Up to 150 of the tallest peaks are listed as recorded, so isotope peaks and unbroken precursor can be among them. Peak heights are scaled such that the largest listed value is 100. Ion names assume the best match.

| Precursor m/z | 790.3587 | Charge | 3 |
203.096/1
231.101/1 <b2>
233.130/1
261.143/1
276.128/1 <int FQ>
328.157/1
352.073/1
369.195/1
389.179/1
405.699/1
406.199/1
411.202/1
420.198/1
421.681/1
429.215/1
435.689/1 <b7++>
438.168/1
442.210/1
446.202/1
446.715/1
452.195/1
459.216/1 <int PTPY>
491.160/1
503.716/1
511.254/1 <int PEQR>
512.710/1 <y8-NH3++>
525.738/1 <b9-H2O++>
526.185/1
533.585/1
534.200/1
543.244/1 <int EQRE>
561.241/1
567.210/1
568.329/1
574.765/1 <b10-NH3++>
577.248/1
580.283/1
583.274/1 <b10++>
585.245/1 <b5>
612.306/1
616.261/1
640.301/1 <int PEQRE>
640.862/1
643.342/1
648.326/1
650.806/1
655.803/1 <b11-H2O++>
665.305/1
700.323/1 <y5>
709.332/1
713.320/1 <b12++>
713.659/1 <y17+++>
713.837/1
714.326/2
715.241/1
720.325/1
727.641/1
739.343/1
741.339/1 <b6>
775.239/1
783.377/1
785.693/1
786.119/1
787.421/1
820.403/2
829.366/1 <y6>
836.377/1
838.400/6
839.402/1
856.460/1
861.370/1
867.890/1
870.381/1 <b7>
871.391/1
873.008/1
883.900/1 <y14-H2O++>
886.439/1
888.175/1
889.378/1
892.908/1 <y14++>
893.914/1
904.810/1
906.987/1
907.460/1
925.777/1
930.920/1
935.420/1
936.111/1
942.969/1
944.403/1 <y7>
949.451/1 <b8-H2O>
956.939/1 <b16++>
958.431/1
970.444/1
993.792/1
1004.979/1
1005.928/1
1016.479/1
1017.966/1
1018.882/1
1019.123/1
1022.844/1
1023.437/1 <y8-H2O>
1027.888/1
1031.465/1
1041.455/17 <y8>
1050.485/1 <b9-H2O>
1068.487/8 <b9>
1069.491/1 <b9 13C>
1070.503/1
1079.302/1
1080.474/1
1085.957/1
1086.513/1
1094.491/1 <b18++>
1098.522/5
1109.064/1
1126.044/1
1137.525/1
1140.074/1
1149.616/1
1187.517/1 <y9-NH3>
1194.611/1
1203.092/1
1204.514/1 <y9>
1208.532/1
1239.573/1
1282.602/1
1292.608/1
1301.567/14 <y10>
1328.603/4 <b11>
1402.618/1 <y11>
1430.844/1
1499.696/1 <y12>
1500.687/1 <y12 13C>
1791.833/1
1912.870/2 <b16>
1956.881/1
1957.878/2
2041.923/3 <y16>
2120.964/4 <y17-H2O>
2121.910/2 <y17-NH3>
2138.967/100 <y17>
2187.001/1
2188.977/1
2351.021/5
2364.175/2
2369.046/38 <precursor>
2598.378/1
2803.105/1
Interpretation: TEPEQREPTPYPDERSFQY
Confidence: probable, 90%
Chemical formula: C104H149N27O37
Precursor error: -2.7 ppm
Bonds covered: 14 of 18

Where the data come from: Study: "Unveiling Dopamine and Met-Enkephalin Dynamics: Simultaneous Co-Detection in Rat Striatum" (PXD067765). Sample: Rattus norvegicus. Sample details: material: striatal slice releasate; extract: C18 microbead capture. No enzymatic digestion preceded the measurement of these peptides. Instrument for these spectra: timsTOF Pro 2.